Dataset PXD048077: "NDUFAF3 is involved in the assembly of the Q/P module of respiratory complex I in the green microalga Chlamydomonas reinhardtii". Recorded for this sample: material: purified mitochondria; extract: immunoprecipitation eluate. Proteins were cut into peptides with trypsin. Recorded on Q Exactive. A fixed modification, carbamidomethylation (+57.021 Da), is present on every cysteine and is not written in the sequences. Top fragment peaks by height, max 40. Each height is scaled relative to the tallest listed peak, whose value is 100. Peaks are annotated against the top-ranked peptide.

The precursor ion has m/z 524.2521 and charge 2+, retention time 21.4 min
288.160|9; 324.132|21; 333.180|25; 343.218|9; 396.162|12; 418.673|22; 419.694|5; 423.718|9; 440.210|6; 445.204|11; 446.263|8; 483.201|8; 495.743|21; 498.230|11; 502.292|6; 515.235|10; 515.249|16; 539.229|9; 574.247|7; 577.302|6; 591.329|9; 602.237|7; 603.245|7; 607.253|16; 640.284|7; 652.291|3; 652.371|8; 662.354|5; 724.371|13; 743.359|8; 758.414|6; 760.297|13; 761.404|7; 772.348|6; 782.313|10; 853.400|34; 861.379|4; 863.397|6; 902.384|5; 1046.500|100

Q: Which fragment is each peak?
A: b3 = 324.132 | y3 = 333.180 | y4 = 446.263 | y8++ = 495.743 | precursor-H2O++ = 515.249 | a5 = 574.247 | y5 = 577.302 | b5 = 602.237 | y6 = 724.371 | b7 = 772.348 | y7 = 853.400

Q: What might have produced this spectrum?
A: GHEFMIGEK - 99%